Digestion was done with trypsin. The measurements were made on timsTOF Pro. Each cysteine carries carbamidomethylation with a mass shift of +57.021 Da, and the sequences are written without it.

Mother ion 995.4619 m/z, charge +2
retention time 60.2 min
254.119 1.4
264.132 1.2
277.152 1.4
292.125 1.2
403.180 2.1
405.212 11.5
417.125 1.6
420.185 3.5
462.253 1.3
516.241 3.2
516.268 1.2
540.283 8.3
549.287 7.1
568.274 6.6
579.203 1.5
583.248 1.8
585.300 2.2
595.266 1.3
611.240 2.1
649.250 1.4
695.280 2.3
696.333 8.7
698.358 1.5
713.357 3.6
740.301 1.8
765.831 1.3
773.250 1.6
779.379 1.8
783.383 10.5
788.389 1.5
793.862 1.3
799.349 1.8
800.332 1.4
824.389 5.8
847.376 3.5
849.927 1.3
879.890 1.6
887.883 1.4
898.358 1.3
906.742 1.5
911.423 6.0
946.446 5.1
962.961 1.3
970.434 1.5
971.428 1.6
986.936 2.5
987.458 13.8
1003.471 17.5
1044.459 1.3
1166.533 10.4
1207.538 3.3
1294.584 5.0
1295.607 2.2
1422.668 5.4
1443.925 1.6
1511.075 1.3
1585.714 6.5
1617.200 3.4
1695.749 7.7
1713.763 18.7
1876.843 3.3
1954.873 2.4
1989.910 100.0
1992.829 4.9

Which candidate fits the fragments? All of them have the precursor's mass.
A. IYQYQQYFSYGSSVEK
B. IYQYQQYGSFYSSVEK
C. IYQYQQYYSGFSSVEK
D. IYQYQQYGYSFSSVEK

IYQYQQYGYSFSSVEK, option D. b and y ions matched: 15 for A, 17 for B, 15 for C and 19 for D.

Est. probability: 0.99
Explained peaks: b2 = 277.152, int. SSVE = 403.180, b3 = 405.212, int. QYQ = 420.185, y4 = 462.253, a4 = 540.283, y5 = 549.287, b4 = 568.274, int. YQYQ = 583.248, b5 = 696.333, y7 = 783.383, b6 = 824.389, y8 = 946.446, b7-NH3 = 970.434, b7-NH3 M+1 = 971.428, parent-NH3^2 = 986.936, b7 = 987.458, y9 = 1003.471, b8 = 1044.459, y10 = 1166.533, b9 = 1207.538, b10 = 1294.584, y12 = 1422.668, y13 = 1585.714, y14-H2O = 1695.749, y14 = 1713.763, y15 = 1876.843, parent = 1989.910